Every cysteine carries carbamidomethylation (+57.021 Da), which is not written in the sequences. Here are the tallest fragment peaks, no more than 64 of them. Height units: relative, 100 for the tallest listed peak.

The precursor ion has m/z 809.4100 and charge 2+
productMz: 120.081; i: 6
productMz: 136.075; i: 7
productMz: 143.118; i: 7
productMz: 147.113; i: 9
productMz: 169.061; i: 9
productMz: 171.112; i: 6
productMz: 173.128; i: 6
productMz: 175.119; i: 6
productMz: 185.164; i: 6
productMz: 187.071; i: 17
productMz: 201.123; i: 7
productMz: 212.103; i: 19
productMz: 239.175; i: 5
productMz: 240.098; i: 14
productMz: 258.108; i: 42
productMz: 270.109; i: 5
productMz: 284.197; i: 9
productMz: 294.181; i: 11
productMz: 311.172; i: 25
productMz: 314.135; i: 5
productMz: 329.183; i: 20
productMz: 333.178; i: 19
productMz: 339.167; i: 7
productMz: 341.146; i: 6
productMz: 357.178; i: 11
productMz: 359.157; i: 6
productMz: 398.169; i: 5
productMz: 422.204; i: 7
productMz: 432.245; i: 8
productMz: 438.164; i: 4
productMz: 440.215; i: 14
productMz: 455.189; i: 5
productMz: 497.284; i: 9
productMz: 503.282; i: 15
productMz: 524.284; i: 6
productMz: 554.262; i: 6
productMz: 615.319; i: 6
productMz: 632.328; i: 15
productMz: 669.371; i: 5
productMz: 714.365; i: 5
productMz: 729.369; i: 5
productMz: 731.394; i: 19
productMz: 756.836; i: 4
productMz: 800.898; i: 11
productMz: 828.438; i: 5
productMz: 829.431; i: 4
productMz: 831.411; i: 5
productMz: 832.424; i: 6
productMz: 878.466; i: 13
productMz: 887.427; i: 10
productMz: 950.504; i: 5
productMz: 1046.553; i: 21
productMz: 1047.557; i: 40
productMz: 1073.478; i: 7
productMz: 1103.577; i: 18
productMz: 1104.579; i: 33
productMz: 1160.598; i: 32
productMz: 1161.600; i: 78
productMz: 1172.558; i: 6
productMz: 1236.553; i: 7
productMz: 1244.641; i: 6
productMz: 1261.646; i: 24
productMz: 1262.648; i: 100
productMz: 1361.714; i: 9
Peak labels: 147.113: y1 +K, 333.178: y3 +GE, 432.245: y4 +V, 503.282: y5 +A, 632.328: y6 +Q[+0.9840], 731.394: y7 +V, 878.466: y8 +F, 1046.553: y10 +PA, 1103.577: y11 +G, 1160.598: y12 +G, 1261.646: y13 +T, 187.071: b2 +EG, 258.108: b3 +A, 357.178: b4 +V, 887.427: b10, 714.365: y7-NH3, 169.061: b2-H2O, 240.098: b3-H2O, 339.167: b4-H2O, 440.215: b5-H2O, 554.262: b7-H2O, 329.183: a4, 800.898: p-NH3++, 212.103: int. GGP, 615.319: int. PAFVQ[+0.9840]A, 120.081: immonium F
Peptide call: EGAVTGGPAFVQ[+0.9840]AVGEK (99%)
Theoretical neutral mass: 1616.8046 Da; Precursor error: +0.5 ppm; Intensity explained: 45%; Bonds covered: 13 of 16; Measured neutral mass: 1616.805 Da; Order taken from the database: E1-G2, P8-A9, G15-E16

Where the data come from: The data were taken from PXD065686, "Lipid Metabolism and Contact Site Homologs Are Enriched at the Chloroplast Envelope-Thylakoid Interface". The sample was prepared from Lathyrus oleraceus. Recorded for this sample: material: chloroplast membrane fraction; extract: sucrose gradient membrane fraction, in-gel tryptic digest. Digestion enzyme: trypsin. MS used: Orbitrap Eclipse.